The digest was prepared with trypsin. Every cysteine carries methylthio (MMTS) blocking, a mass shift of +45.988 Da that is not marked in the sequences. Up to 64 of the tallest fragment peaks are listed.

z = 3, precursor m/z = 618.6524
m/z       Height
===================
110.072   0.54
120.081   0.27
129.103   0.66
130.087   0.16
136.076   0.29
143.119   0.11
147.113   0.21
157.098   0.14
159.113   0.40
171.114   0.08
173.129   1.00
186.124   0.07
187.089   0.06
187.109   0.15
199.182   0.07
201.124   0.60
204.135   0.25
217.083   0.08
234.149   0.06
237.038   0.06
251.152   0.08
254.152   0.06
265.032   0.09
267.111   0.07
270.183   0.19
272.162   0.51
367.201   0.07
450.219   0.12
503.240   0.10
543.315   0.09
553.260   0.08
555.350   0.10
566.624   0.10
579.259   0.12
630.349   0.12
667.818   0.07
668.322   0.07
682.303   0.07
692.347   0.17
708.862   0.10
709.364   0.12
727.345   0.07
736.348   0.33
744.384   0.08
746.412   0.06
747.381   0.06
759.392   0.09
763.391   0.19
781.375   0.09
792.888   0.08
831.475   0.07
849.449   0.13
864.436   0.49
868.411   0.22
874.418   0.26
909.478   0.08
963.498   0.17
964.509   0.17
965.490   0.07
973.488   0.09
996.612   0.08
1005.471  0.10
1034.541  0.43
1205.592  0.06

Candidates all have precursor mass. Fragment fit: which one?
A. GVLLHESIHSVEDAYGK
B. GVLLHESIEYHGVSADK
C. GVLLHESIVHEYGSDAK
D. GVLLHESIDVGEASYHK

Option A, GVLLHESIHSVEDAYGK. b and y ions with a match: 17 for A, 9 for B, 10 for C and 10 for D.

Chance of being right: 99%
Fragment ions: a2 at 129.10; imm(H) at 110.07; y13(2+) at 736.35; imm(Y) at 136.08; y2 at 204.14; y8 at 868.41; y1 at 147.11; b3 at 270.18; y1-NH3 at 130.09; y2-NH3 at 187.11; b2 at 157.10; b13(2+) iso1 at 709.36; y15(3+) at 566.62; b13(2+) at 708.86; y9 at 1005.47; y9(2+) at 503.24; y7 at 781.38; y5 at 553.26; y14(2+) at 792.89; b14(2+) at 744.38; b8-H2O at 831.48; y6 at 682.30; y2-H2O at 186.12; y12(2+) iso1 at 668.32; y13-H2O(2+) at 727.35; y12(2+) at 667.82; y3 at 367.20; y11 at 1205.59